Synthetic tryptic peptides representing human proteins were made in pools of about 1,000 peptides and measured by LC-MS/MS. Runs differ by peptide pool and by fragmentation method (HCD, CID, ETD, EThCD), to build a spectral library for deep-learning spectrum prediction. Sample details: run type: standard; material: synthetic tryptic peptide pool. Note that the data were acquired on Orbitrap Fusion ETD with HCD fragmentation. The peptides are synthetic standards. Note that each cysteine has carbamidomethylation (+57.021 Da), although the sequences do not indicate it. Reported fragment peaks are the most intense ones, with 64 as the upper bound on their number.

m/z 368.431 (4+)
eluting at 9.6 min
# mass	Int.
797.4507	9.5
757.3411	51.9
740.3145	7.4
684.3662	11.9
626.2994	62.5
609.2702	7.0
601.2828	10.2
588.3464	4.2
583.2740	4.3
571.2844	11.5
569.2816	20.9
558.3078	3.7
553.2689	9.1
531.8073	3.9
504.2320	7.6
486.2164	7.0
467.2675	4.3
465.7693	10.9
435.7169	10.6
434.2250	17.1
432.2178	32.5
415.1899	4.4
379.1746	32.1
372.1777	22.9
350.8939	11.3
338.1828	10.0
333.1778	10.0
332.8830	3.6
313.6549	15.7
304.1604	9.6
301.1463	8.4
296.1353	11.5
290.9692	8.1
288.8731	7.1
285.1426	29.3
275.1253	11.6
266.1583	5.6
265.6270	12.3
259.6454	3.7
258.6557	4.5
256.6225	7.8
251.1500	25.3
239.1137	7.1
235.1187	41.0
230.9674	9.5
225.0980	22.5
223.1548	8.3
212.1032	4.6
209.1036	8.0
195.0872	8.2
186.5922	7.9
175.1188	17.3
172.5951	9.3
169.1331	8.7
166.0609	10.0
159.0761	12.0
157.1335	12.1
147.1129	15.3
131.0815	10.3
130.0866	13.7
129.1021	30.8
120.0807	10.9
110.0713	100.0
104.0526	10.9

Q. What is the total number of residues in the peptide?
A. It has 13 residues.

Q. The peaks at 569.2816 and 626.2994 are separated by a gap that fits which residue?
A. They sit 57.0178 apart, and that matches glycine (G) (residue mass 57.0215).

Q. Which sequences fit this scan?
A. PHHASAIMGHQER
P(correct): 99%
Next best: none close

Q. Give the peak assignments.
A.
mz,ion
175.1188,y1
304.1604,y2
432.2178,y3
569.2816,y4
285.1426,y4^2
626.2994,y5
313.6549,y5^2
757.3411,y6
379.1746,y6^2
435.7169,y7^2
235.1187,b2
372.1777,b3
186.5922,b3^2
265.6270,b5^2
601.2828,b6
301.1463,b6^2
415.1899,y3-17
609.2702,y5-17
740.3145,y6-17
256.6225,b5-18^2
583.2740,b6-18
131.0815,AS-28 internal
159.0761,AS internal
195.0872,GH internal
209.1036,HA internal
275.1253,HH internal
296.1353,HAS internal
104.0526,imm. M
110.0713,imm. H

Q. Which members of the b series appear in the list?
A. b2, b3, b5 and b6.